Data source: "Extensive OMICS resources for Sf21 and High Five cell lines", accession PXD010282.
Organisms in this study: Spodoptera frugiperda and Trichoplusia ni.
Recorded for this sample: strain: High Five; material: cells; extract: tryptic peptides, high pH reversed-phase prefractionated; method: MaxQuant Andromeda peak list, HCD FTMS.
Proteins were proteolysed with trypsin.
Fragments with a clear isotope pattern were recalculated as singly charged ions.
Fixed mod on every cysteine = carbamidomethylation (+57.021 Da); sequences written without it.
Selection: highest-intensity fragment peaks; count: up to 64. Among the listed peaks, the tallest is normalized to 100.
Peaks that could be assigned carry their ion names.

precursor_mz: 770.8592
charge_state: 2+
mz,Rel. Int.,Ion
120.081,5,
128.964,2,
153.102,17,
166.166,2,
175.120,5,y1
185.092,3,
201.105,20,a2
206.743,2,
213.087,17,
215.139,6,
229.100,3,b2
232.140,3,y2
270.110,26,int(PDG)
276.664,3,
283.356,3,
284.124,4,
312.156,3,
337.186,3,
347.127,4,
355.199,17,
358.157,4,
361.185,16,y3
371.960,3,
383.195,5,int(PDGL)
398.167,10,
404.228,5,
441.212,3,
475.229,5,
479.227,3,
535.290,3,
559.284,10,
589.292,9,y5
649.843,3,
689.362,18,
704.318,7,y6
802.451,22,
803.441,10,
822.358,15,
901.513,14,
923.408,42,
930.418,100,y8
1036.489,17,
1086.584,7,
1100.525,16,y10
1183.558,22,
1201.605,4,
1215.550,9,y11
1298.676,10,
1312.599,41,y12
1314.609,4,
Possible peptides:
- PMPDGLPEDIDEGR, probability 0.90
Theoretical neutral mass: 1539.6875 Da
Share of listed intensity explained: 45%
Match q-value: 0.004
Cleavage: one end was not made by the enzyme
Order not fixed by the main ion series: P1-M2, G5-L6, P7-E8, I10-D11